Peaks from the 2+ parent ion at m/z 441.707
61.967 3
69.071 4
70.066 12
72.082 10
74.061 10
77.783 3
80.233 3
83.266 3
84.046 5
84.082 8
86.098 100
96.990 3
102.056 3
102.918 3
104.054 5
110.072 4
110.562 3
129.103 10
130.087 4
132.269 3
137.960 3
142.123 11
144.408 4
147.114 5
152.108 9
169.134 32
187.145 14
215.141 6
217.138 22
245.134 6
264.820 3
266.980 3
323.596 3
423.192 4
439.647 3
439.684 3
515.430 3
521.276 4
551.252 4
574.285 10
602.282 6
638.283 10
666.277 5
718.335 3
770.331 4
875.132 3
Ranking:
1. IMSQM[Oxidation]EK (very high)
PTMs: oxidation on M5
Calculated mass: 881.3987 Da
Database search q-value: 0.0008
Precursor neutral mass: 881.399 Da
Annotation:
- imm E-18, 84.046
- imm K-17, 84.082
- imm L/I, 86.098
- imm E, 102.056
- imm M, 104.054
- y_1-18, 129.103
- y_1-17, 130.087
- y_1, 147.114
- a_2, 217.138
- b_2, 245.134
- y_3, 423.192
- y_4, 551.252
- y_5-64, 574.285
- y_5, 638.283

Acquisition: The sample was obtained from Sparus aurata. Sample details: material: liver; trial: overcrowding; time: 54 days. The protease here was trypsin. Data were collected on Q Exactive.